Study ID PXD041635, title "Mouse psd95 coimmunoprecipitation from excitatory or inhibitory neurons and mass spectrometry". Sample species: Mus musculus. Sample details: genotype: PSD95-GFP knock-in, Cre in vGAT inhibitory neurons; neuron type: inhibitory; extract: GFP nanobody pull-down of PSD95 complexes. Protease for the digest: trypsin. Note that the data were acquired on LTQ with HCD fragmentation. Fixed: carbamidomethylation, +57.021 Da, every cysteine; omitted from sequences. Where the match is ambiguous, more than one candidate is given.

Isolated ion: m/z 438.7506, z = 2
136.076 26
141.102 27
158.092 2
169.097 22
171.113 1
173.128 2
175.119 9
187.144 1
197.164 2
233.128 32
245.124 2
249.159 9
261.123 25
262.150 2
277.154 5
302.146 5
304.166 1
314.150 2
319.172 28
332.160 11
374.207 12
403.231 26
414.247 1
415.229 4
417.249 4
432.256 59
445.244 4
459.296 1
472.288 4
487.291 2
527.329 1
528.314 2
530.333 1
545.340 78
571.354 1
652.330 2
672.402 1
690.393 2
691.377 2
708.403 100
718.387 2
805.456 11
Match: APYLLGSR [confident]
Chemical formula: C40H65N11O11
Error: +0.2 ppm
Intensity explained: 97%
From protein: Disks large-associated protein 3 (Dlgap3, Q6PFD5)
Position in protein: 31-38
Taxon: Mus musculus
Order taken from the database: none
What each peak is: 136.08 imm(Y); 141.10 a2; 158.09 y1-NH3; 169.10 b2; 171.11 int LG; 175.12 y1; 233.13 int PY-CO; 245.12 y2-NH3; 249.16 int YL-CO; 261.12 int PY; 262.15 y2; 277.15 int YL; 302.15 y3-NH3; 304.17 a3; 314.15 b3-H2O; 319.17 y3; 332.16 b3; 374.21 int PYL; 403.23 y7++; 414.25 y4-H2O; 415.23 y4-NH3; 417.25 a4; 432.26 y4; 445.24 b4; 487.29 int PYLL; 527.33 y5-H2O; 528.31 y5-NH3; 545.34 y5; 690.39 y6-H2O; 691.38 y6-NH3; 708.40 y6; 805.46 y7